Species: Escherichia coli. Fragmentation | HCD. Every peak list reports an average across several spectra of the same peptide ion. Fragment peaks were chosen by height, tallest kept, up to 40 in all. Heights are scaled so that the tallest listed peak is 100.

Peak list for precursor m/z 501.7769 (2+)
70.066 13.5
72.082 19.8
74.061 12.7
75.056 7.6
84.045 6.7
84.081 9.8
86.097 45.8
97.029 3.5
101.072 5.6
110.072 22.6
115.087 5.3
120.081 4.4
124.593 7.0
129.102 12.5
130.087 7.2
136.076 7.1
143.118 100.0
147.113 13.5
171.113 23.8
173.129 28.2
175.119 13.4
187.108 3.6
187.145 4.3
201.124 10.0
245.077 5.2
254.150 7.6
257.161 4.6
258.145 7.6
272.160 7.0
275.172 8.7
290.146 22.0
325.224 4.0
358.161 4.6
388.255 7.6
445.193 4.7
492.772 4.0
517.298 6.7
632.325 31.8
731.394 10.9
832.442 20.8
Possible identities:
#1 GITVDELQK: 99%
Calculated monoisotopic mass: 1001.5393 Da
Share of listed intensity explained: 78%
Backbone bonds with an ion: 7 of 8
Taxon: Escherichia coli
Stretches of unproven order: G1-I2
Ion assignments:
70.066 13.5 = n/a
72.082 19.8 = V immonium
74.061 12.7 = T immonium
75.056 7.6 = n/a
84.045 6.7 = E-H2O immonium
84.081 9.8 = K-NH3 immonium
86.097 45.8 = L/I immonium
97.029 3.5 = n/a
101.072 5.6 = Q immonium
110.072 22.6 = n/a
115.087 5.3 = n/a
120.081 4.4 = n/a
124.593 7.0 = n/a
129.102 12.5 = y1-H2O+
130.087 7.2 = y1-NH3+
136.076 7.1 = n/a
143.118 100.0 = a2+
147.113 13.5 = y1+
171.113 23.8 = b2+
173.129 28.2 = internal TV-CO
175.119 13.4 = n/a
187.108 3.6 = n/a
187.145 4.3 = n/a
201.124 10.0 = internal TV
245.077 5.2 = internal DE
254.150 7.6 = b3-H2O+
257.161 4.6 = y2-H2O+
258.145 7.6 = y2-NH3+
272.160 7.0 = b3+
275.172 8.7 = y2+
290.146 22.0 = n/a
325.224 4.0 = n/a
358.161 4.6 = internal DEL
388.255 7.6 = y3+
445.193 4.7 = internal TVDE
492.772 4.0 = parent-H2O++
517.298 6.7 = y4+
632.325 31.8 = y5+
731.394 10.9 = y6+
832.442 20.8 = y7+